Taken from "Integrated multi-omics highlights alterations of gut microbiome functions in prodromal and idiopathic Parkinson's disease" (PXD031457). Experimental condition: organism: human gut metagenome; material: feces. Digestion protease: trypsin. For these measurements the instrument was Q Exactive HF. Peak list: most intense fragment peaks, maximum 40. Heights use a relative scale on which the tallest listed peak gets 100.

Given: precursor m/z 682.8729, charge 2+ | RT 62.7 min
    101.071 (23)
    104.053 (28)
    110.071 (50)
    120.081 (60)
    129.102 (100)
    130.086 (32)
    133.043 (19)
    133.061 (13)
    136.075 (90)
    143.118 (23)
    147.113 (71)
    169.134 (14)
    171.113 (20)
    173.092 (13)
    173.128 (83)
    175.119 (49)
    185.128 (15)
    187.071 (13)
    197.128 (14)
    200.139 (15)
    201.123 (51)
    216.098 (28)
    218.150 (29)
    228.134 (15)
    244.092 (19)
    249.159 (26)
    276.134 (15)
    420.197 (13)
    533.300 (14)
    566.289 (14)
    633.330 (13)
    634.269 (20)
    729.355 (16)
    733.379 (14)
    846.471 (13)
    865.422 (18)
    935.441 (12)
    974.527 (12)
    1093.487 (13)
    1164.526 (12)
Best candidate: VPGHQIAEMALAK
Est. probability: 99%
Modified residues: none; Molecular formula: C60H101N17O17S; Monoisotopic mass: 1363.7282 Da; Error: +2.2 ppm; Share of listed intensity explained: 45%; Residues whose order the peaks leave open: G3-H4, A7-E8, M9-L11
What each peak is: 101.071 is Q immonium; 104.053 is M immonium; 110.071 is H immonium; 129.102 is y1-H2O; 130.086 is y1-NH3; 147.113 is y1; 169.134 is a2; 197.128 is b2; 200.139 is y2-H2O; 201.123 is y2-NH3; 218.150 is y2; 420.197 is internal PGHQ; 533.300 is y5; 633.330 is y12(2+); 733.379 is y7; 846.471 is y8; 974.527 is y9